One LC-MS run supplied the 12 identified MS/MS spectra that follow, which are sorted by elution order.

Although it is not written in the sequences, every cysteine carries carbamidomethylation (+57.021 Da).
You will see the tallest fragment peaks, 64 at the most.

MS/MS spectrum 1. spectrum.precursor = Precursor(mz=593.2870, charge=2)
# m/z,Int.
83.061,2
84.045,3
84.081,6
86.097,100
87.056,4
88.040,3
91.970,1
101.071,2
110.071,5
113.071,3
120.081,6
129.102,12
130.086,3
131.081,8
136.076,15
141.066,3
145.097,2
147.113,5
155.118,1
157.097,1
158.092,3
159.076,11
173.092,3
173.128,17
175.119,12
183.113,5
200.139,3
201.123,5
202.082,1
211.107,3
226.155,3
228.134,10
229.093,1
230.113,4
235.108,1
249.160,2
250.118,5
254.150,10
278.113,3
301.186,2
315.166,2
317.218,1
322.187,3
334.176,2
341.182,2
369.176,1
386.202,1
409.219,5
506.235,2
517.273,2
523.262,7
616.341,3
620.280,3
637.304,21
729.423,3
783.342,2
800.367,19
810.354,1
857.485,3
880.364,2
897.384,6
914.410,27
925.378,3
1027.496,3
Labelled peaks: immonium L/I (86.097); y7+ (914.410); y5+ (637.304); y6+ (800.367); internal SI-CO (173.128); immonium Y (136.076); y1+ (175.119); b2+ (159.076); b3-H2O+ (254.150); internal IN (228.134); a2+ (131.081); y4+ (523.262); y7-NH3+ (897.384); immonium F (120.081); internal SI (201.123); y3+ (409.219); internal NY-CO (250.118); internal SI-H2O (183.113); immonium N (87.056); internal NY (278.113); y8+ (1027.496); b2-H2O+ (141.066); internal IN-CO (200.139); y5-NH3+ (620.280); y2+ (322.187); y1-NH3+ (158.092); internal SIN (315.166); y4-NH3+ (506.235); y6-NH3+ (783.342); b4+ (386.202); internal NN (229.093); internal SF (235.108); b4-NH3+ (369.176); internal NS (202.082)
Suggested sequence: ASINYNNSFR
ID confidence: 99%
Explained intensity: 79%

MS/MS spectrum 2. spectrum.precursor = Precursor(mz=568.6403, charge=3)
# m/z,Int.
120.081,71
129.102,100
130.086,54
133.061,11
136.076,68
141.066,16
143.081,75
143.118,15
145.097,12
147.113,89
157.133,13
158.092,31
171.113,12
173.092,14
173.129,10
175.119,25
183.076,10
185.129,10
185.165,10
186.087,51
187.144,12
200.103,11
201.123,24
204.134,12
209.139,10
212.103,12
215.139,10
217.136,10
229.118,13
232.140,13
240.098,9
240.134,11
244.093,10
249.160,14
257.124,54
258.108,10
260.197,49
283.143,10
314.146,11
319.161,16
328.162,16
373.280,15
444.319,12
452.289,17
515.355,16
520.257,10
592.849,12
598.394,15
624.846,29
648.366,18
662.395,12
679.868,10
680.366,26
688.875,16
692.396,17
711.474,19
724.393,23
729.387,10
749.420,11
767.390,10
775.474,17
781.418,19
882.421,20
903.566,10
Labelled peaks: y1-H2O+ (129.102); y1+ (147.113); b2+ (143.081); y1-NH3+ (130.086); b3+ (257.124); internal AN (186.087); y2+ (260.197); internal AN-CO (158.092); y11++ (624.846); y12-NH3++ (680.366); y13++ (724.393); y14++ (781.418); y7-CH4SO+ (711.474); y7+ (775.474); y13-CH4SO++ (692.396); y8++ (452.289); y5+ (515.355); y12++ (688.875); b4+ (328.162); y3+ (373.280); y6-CH4SO+ (598.394); internal AL-CO (157.133); y11-CH4SO++ (592.849); y3++ (187.144); y4+ (444.319); y6+ (662.395); y14-CH4SO++ (749.420); internal AQ (200.103); internal NAQ (314.146); y12-H2O++ (679.868); internal QD (244.093); y8+ (903.566); internal AL (185.129); b3-NH3+ (240.098)
Suggested sequence: AANAQDTEKLM[Oxidation]AALIK
ID confidence: 99%
Explained intensity: 64%

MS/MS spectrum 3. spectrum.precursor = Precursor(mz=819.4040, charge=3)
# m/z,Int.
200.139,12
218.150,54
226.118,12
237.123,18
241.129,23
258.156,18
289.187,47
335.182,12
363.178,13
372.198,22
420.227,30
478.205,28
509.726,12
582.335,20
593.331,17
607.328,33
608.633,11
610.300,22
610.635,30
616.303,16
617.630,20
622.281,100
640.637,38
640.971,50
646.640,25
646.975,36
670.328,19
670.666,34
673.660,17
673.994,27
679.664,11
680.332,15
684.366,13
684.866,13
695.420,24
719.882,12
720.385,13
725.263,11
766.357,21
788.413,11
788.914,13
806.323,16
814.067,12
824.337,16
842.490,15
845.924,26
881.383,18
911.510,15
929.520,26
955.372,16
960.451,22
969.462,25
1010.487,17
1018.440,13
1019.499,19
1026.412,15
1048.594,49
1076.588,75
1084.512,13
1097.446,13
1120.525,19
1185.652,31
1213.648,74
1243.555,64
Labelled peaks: y12++ (622.281); b9+ (1076.588); b10+ (1213.648); y12+ (1243.555); y2+ (218.150); a9+ (1048.594); y3+ (289.187); b10++ (607.328); a10+ (1185.652); y4+ (420.227); internal PGAHD (478.205); b8+ (929.520); b15++ (845.924); b17++ (969.462); b6+ (695.420); b2-NH3+ (241.129); b3+ (372.198); b17-H2O++ (960.451); y7+ (766.357); b5+ (582.335); y8+ (881.383); b2+ (258.156); b18-NH3++ (1010.487); b8-H2O+ (911.510); b7+ (842.490); b12++ isotope (684.866); b14++ isotope (788.914); y9+ (1018.440); b13++ isotope (720.385); b19++ (1084.512); b12++ (684.366); internal HPGA (363.178); y2-H2O+ (200.139); y9++ (509.726); b13++ (719.882); internal PGA (226.118); b14++ (788.413)
Suggested sequence: TRNPIIFSFHPGAHDCSVMAAK
ID confidence: 99%
Explained intensity: 65%

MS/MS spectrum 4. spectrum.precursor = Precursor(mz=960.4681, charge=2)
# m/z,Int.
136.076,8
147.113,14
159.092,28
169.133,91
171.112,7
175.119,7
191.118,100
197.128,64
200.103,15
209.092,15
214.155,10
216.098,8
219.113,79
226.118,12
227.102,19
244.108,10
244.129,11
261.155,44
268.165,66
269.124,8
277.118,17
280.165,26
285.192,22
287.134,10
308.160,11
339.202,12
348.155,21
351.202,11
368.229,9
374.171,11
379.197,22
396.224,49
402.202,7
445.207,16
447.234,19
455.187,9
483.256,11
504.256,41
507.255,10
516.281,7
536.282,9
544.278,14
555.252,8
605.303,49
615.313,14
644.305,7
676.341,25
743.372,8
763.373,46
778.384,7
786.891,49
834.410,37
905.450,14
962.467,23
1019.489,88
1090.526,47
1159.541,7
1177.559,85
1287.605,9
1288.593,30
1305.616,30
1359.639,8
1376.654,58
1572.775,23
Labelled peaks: a2+ (191.118); internal PV-CO (169.133); y11+ (1019.489); y13+ (1177.559); b2+ (219.113); internal PVA (268.165); internal PV (197.128); y15+ (1376.654); y5+ (605.303); y17++ (786.891); internal PVAQ (396.224); y12+ (1090.526); y7+ (763.373); y2+ (261.155); y4+ (504.256); y8+ (834.410); y14+ (1305.616); y14-NH3+ (1288.593); immonium W (159.092); y6+ (676.341); y17+ (1572.775); y10+ (962.467); b3+ (348.155); y3+ (447.234); internal EP (227.102); internal FE (277.118); b4+ (445.207); internal EP-H2O (209.092); internal AQ (200.103); y9+ (905.450); b6+ (615.313); y1+ (147.113); b5+ (544.278); y2-NH3+ (244.129); internal PVAQS (483.256); internal FEP (374.171); internal AQS (287.134); internal GW (244.108); y14-H2O+ (1287.605); y15-NH3+ (1359.639); b7+ (743.372); internal QS (216.098); internal AQS-H2O (269.124); internal VA (171.112); a5+ (516.281); y14-H2O++ (644.305); y17-NH3++ (778.384); y13-H2O+ (1159.541)
Suggested sequence: AFEPVAQSAGGAASATGWNK
ID confidence: 99%
Explained intensity: 88%

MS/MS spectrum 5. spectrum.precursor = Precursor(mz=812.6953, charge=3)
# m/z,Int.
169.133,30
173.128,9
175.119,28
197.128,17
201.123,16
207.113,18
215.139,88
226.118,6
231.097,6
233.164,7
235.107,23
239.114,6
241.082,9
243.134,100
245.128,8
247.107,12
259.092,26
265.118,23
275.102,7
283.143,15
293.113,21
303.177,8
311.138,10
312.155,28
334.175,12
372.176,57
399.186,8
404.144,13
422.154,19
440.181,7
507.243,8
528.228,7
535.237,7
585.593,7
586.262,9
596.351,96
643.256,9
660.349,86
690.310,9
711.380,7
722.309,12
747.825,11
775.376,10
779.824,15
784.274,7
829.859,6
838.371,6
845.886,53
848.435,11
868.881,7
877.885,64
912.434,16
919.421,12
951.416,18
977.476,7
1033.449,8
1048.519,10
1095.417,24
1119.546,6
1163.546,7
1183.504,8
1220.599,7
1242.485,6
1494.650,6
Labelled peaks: b2+ (243.134); y5-CH4SO+ (596.351); a2+ (215.139); y5+ (660.349); y15++ (877.885); b3+ (372.176); y15-CH4SO++ (845.886); internal PV-CO (169.133); y1+ (175.119); internal PVD (312.155); internal EE (259.092); internal EY-CO (265.118); internal EY (293.113); internal EEY (422.154); y16++ (951.416); internal PV (197.128); y7+ (912.434); internal YF-CO (283.143); y13++ (779.824); internal EEY-H2O (404.144); y16-CH4SO++ (919.421); y12++ (722.309); y13-CH4SO++ (747.825); y7-CH4SO+ (848.435); internal YF (311.138); y6+ (775.376); y9-CH4SO+ (1048.519); y12-CH4SO++ (690.310); internal EE-H2O (241.082); internal PVDSED (643.256); y2+ (303.177); internal PVDS (399.186); internal FP (245.128); a4+ (507.243); internal EY-H2O (275.102); b4+ (535.237); y8-CH4SO+ (977.476); y15-H2O++ (868.881); y10-CH4SO+ (1163.546); internal PVDSE (528.228); y6-CH4SO+ (711.380); internal EYF (440.181); y13-CH4SO+ (1494.650); internal EE-CO (231.097)
Suggested sequence: IEEYFPVDSEDAEHDPM[Oxidation]LQR
ID confidence: 99%
Explained intensity: 83%

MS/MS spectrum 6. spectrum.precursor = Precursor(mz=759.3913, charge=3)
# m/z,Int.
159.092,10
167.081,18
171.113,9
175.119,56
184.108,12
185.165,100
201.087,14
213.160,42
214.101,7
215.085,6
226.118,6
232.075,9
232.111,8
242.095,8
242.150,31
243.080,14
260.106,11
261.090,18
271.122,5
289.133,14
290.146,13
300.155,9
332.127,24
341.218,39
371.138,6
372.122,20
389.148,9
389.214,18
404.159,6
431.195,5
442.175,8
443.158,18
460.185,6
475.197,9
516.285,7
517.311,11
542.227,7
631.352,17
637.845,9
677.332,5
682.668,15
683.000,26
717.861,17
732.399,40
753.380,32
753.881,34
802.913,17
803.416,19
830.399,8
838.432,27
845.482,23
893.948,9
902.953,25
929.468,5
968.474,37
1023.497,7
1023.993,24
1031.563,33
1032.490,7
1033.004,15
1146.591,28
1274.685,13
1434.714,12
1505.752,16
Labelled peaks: a2+ (185.165); y1+ (175.119); b2+ (213.160); y6+ (732.399); b3+ (341.218); y16++ (968.474); y12++ isotope (753.881); y8+ (1031.563); y12++ (753.380); internal LQ (242.150); y9+ (1146.591); y14++ (838.432); y15++ (902.953); y17-NH3++ (1023.993); internal MEA (332.127); y7+ (845.482); y13++ isotope (803.416); internal ME (261.090); y3+ (389.214); y13++ (802.913); y11++ (717.861); y5+ (631.352); y12+ (1505.752); internal ME-H2O (243.080); internal EA (201.087); internal CK (289.133); y2+ (290.146); y10+ (1274.685); y11+ (1434.714); internal QM (260.106); y4+ (517.311); immonium W (159.092); internal ACKD (475.197); internal AV (171.113); y10++ (637.845); internal AC (232.075); y15-H2O++ (893.948); internal EAV (300.155); internal QME (389.148); internal QM-CO (232.111); y8++ (516.285); y17-H2O++ (1023.497); internal QME-H2O (371.138); internal QMEA (460.185); internal CKD (404.159); internal MEAV (431.195)
Suggested sequence: VLQMEAVACKDWLTNKVDR
ID confidence: 99%
Explained intensity: 83%

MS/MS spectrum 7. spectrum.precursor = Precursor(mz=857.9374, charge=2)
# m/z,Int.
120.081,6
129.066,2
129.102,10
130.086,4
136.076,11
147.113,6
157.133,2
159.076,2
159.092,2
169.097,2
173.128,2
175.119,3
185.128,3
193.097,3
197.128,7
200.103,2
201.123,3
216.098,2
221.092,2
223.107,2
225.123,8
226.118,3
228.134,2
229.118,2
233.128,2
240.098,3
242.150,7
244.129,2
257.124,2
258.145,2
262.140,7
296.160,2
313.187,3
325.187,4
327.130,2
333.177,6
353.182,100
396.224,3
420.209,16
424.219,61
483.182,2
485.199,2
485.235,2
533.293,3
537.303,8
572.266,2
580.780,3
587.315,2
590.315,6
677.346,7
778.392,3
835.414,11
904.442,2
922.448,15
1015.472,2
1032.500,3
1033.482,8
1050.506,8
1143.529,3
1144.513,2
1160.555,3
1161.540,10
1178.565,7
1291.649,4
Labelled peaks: b3+ (353.182); b4+ (424.219); y4+ (420.209); y10+ (922.448); y9+ (835.414); y1-H2O+ (129.102); y12-NH3+ (1161.540); b5+ (537.303); y11-NH3+ (1033.482); b2+ (225.123); y11+ (1050.506); y7+ (677.346); y12+ (1178.565); y2+ (262.140); a2+ (197.128); internal LQ (242.150); y1+ (147.113); y6+ (590.315); y3+ (333.177); y1-NH3+ (130.086); a3+ (325.187); y13+ (1291.649); y12-H2O+ (1160.555); y5+ (533.293); y12-H2O++ (580.780); a4+ (396.224); internal LS (201.123); internal LQA (313.187); internal AL (185.128); y8+ (778.392); y11-H2O+ (1032.500); internal QQ (257.124); internal QA (200.103); internal QS (216.098); internal GT (159.076); internal LS-CO (173.128); y2-H2O+ (244.129); internal AL-CO (157.133); internal SGL (258.145); y10-H2O+ (904.442)
Suggested sequence: [Gln->pyro-Glu]-QLQALQQSGTSGLSADK
ID confidence: 99%
Explained intensity: 85%

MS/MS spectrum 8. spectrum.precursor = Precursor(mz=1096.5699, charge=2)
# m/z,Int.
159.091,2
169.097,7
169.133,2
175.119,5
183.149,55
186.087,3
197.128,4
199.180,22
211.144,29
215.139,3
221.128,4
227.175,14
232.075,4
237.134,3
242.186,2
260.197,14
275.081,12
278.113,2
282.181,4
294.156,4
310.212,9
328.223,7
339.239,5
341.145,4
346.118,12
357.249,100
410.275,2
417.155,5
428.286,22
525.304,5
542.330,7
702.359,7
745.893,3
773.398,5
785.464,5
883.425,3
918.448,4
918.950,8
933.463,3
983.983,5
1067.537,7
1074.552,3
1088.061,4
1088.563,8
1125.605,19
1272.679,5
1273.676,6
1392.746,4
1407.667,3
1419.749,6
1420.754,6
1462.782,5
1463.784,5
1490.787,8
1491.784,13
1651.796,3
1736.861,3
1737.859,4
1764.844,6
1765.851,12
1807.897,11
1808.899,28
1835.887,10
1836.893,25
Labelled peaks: y3+ (357.249); internal PI-CO (183.149); internal PI (211.144); a2+ (199.180); y4+ (428.286); b10+ (1125.605); b2+ (227.175); y2+ (260.197); b13+ isotope (1491.784); internal ACN (346.118); b15+ isotope (1765.851); internal CN (275.081); a16+ (1807.897); b16+ (1835.887); b3-H2O+ (310.212); b16++ isotope (918.950); precursor-NH3++ isotope (1088.563); b13+ (1490.787); y9+ (1067.537); y5+ (542.330); internal AP (169.097); b3+ (328.223); y6+ (702.359); b15+ (1764.844); b12+ isotope (1420.754); b12+ (1419.749); b11+ isotope (1273.676); a13+ isotope (1463.784); b7+ (785.464); a13+ (1462.782); b11+ (1272.679); y5-NH3+ (525.304); internal ACNA (417.155); y3-H2O+ (339.239); y7+ (773.398); internal PQD (341.145); a15+ isotope (1737.859); b16++ (918.448); internal AC (232.075); internal API (282.181); precursor-NH3++ (1088.061); internal IT-H2O (197.128); y12+ (1407.667); internal IT (215.139); internal NA (186.087); a15+ (1736.861); b13++ (745.893); y2-H2O+ (242.186); y4-H2O+ (410.275)
Suggested sequence: IITFGPRPQDFFACNAPIK
ID confidence: 99%
Explained intensity: 85%

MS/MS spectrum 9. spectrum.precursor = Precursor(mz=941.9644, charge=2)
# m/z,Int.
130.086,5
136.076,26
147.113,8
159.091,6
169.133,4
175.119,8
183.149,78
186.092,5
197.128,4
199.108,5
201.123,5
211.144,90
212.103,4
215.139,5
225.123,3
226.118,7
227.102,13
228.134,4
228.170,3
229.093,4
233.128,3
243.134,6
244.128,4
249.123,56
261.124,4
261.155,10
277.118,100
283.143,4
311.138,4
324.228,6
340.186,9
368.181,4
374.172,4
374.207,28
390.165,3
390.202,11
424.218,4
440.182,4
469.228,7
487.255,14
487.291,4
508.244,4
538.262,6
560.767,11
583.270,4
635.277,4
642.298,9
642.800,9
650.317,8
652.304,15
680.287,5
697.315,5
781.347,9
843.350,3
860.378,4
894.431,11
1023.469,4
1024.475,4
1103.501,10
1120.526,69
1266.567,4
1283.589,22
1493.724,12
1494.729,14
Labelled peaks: b2+ (277.118); internal LP (211.144); internal LP-CO (183.149); y9+ (1120.526); a2+ (249.123); internal PIY (374.207); immonium Y (136.076); y10+ (1283.589); y5+ (652.304); y12+ isotope (1494.729); b4+ (487.255); internal PE (227.102); y12+ (1493.724); y7+ (894.431); y9++ (560.767); b3+ (390.202); y9-NH3+ (1103.501); y2+ (261.155); internal ELP (340.186); y6+ (781.347); y10++ isotope (642.800); y10++ (642.298); y1+ (147.113); internal PELE (469.228); internal LPI (324.228); y4+ (538.262); internal EL (243.134); internal PE-CO (199.108); y1-NH3+ (130.086); internal PELENN (697.315); internal EL-CO (215.139); y3+ (424.218); internal PELEN (583.270); y8+ isotope (1024.475); y2-NH3+ (244.128); internal YP (261.124); y5-NH3+ (635.277); internal NN (229.093); internal LPIY (487.291); y8+ (1023.469); y10-NH3+ (1266.567); internal YP-CO (233.128); internal YPE (390.165); internal EL-H2O (225.123)
Suggested sequence: FELPIYPELENNYNK
ID confidence: 99%
Explained intensity: 89%

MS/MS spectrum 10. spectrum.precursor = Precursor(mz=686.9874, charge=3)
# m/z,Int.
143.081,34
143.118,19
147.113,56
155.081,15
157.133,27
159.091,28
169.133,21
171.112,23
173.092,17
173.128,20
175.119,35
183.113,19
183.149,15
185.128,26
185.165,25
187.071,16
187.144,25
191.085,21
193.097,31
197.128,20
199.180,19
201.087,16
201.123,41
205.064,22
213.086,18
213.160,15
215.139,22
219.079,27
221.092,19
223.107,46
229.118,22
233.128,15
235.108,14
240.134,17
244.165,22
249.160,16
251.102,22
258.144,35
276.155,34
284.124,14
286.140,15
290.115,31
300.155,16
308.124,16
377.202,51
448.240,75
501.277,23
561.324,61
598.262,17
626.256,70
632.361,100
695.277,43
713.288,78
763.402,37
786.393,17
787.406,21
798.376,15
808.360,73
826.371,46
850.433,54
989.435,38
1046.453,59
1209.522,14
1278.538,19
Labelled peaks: y6+ (632.361); b6+ (713.288); y4+ (448.240); b7-H2O+ (808.360); b5+ (626.256); y5+ (561.324); b9+ (1046.453); y1+ (147.113); y8+ (850.433); y3+ (377.202); internal YS-CO (223.107); b7+ (826.371); b6-H2O+ (695.277); internal SL (201.123); b8+ (989.435); y7+ (763.402); y2-H2O+ (258.144); y2+ (276.155); internal YG-CO (193.097); internal SMA (290.115); internal AI-CO (157.133); internal SM (219.079); internal AI (185.128); internal YS (251.102); internal SM-CO (191.085); internal SL-CO (173.128); b11-H2O+ (1278.538); internal YG (221.092); internal SL-H2O (183.113); internal AT (173.092); a5+ (598.262); internal GYS (308.124); internal AT-H2O (155.081); a7+ (798.376); b10+ (1209.522)
Suggested sequence: [Gln->pyro-Glu]-QYDVHSLYGYSMAIATEK
ID confidence: 99%
Explained intensity: 70%

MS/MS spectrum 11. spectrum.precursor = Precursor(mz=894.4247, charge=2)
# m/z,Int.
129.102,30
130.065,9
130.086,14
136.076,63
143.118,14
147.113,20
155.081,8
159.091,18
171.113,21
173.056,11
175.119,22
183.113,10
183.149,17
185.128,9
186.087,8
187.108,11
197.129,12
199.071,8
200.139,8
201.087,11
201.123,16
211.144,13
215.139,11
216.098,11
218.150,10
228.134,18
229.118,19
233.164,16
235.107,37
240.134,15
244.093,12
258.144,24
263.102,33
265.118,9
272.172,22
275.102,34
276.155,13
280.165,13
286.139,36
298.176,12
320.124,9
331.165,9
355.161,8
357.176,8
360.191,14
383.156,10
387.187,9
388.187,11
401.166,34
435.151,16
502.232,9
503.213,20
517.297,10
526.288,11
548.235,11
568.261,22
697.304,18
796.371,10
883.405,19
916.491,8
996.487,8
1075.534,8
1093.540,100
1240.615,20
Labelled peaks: y9+ (1093.540); immonium Y (136.076); internal DF-CO (235.107); b3+ (286.139); b4+ (401.166); internal DF (263.102); y1-H2O+ (129.102); a3+ (258.144); y4+ (568.261); internal GI (171.113); y1+ (147.113); y10+ (1240.615); y7+ (883.405); internal ID (229.118); y5+ (697.304); internal PL-CO (183.149); internal LS (201.123); internal GI-CO (143.118); y1-NH3+ (130.086); y2+ (276.155); internal PLS-H2O (280.165); internal PL (211.144); internal PLS (298.176); internal PLSVE (526.288); b2+ (173.056); b5+ (548.235); internal SV (187.108); b4-H2O+ (383.156); y6+ (796.371); internal LS-H2O (183.113); y3-H2O+ (387.187); y9-H2O+ (1075.534); y8+ (996.487)
Suggested sequence: DGIDFFPLSVEYEEK
ID confidence: 99%
Explained intensity: 64%
Source protein: Polyribonucleotide nucleotidyltransferase (pnp, A0AAI9K1W1)

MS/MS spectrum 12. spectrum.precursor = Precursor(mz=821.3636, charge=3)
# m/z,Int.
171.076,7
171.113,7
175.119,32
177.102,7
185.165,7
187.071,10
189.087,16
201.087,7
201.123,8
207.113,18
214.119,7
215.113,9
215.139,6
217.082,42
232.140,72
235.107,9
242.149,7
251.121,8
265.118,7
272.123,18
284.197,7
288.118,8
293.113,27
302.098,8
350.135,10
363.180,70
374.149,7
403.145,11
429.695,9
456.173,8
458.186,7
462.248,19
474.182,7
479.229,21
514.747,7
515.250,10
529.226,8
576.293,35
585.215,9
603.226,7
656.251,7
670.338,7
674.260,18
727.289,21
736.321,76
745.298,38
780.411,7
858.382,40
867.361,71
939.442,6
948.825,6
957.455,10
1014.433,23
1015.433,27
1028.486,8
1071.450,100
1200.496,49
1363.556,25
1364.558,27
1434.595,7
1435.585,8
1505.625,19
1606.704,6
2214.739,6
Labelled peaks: y9+ (1071.450); y6+ (736.321); y2+ (232.140); y7+ (867.361); y3+ (363.180); y10+ (1200.496); b2+ (217.082); b9+ (858.382); b8+ (745.298); y5+ (576.293); y1+ (175.119); y8+ isotope (1015.433); y11+ isotope (1364.558); internal YE (293.113); y11+ (1363.556); y8+ (1014.433); b8-H2O+ (727.289); y4+ (462.248); y13+ (1505.625); internal AY-CO (207.113); b7+ (674.260); internal AEA (272.123); a2+ (189.087); b4+ (403.145); b10+ (957.455); internal DA (187.071); internal YEG (350.135); b6-H2O+ (585.215); y2-NH3+ (215.113); internal AY (235.107); b5-H2O+ (456.173); b3+ (288.118); b11+ (1028.486); internal DAD (302.098); internal VA (171.113); internal NV (214.119); internal CNV (374.149); b6+ (603.226); internal VAA (242.149); internal AE (201.087); internal ALV (284.197); b7-H2O+ (656.251); internal YE-CO (265.118); y12+ (1434.595); b5+ (474.182); b10-H2O+ (939.442)
Suggested sequence: TDADAEAALVAAYEGFMCNVMGR
ID confidence: 99%
Explained intensity: 88%

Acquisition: Protease for the digest: trypsin. Mass spectrometer: Q Exactive. Fragmentation method: HCD.